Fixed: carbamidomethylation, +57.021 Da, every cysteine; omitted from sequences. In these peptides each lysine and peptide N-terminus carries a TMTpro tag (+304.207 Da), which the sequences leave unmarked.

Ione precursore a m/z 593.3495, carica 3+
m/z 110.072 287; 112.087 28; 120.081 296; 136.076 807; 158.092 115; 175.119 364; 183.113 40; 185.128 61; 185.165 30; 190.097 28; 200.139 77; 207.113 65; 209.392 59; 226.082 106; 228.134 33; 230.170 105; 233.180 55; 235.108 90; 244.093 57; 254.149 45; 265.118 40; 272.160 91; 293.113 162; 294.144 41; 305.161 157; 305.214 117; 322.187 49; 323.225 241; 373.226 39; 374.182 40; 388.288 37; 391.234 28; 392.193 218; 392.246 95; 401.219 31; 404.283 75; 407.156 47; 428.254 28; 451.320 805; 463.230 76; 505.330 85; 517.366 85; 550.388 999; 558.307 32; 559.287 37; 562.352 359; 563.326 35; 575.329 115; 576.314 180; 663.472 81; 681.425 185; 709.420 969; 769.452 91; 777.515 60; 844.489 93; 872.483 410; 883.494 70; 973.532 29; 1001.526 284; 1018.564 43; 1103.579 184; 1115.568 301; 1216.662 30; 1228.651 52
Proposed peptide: SLGFYENIVK
Confidence in the match: 0.99
Next best: none close
Modifications: only the fixed ones | Molecular formula: C71[13C]14H134N14[15N]4O22 | Mass error: -0.3 ppm | Bonds covered: 9 of 9 | Protein match: Tryptophan--tRNA ligase, cytoplasmic (WARS, A0A9F2R1J9) | Location: 247-256 | Species: Python bivittatus | Residues whose order the peaks leave open: none
Fragment assignments: 120.081 imm. F; 136.076 imm. Y; 200.139 int. NI-CO; 226.082 int. EN-H2O; 228.134 int. NI; 244.093 int. EN; 265.118 int. YE-CO; 293.113 int. YE; 305.214 whole tag; 392.246 b1; 407.156 int. YEN; 451.320 y1; 505.330 b2; 550.388 y2; 562.352 b3; 663.472 y3; 681.425 a4; 709.420 b4; 777.515 y4; 844.489 a5; 872.483 b5; 973.532 a6; 1001.526 b6; 1115.568 b7; 1228.651 b8

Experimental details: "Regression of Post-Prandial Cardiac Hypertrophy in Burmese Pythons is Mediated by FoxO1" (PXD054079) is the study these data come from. The sample was obtained from Python bivittatus. Recorded for this sample: material: heart ventricle tissue; mixed: pooled feeding timepoints (TMT multiplex). Digest: trypsin. Recorded on Q Exactive HF-X. Note that fragments of known charge are reported as if singly charged.